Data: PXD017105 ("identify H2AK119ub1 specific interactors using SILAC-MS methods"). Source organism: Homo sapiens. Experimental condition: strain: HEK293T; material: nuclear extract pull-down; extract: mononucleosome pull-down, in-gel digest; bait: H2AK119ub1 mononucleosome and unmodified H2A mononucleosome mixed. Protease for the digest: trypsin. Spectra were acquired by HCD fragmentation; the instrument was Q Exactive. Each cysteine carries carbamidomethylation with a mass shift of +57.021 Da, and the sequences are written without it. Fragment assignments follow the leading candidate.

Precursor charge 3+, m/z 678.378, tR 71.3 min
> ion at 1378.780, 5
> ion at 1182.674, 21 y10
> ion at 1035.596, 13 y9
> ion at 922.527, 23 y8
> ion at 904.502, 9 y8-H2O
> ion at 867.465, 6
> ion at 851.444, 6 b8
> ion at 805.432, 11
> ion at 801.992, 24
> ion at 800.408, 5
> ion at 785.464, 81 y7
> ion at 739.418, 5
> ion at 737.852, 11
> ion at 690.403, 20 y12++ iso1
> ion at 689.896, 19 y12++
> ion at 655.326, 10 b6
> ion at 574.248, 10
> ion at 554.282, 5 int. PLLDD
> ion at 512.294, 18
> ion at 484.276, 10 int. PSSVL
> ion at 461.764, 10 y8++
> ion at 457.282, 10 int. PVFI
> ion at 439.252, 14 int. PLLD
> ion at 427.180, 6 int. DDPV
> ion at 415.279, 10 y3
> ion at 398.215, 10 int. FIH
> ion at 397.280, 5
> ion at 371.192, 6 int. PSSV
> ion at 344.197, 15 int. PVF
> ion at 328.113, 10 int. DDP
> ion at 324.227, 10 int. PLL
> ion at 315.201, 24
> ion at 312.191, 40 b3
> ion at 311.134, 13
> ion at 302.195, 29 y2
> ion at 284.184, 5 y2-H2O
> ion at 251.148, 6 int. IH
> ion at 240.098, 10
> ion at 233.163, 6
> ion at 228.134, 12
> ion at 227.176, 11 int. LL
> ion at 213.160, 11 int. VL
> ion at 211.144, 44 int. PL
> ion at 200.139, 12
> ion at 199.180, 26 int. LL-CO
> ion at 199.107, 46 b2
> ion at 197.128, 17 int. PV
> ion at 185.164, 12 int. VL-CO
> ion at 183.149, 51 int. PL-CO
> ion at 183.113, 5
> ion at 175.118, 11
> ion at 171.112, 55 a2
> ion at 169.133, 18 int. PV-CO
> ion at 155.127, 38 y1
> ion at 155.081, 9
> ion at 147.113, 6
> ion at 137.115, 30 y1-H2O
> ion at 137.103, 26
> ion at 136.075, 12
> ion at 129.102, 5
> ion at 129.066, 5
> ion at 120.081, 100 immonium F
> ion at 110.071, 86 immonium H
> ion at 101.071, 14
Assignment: TPLLDDPVFIHPSSVLFK(+8.01)
Chance of being right: 99%
Calculated monoisotopic mass: 2032.1125 Da
Cleavages seen: 10 of 17
Stretches of unproven order: T1-P2, L4-D6, P7-V8, P12-V15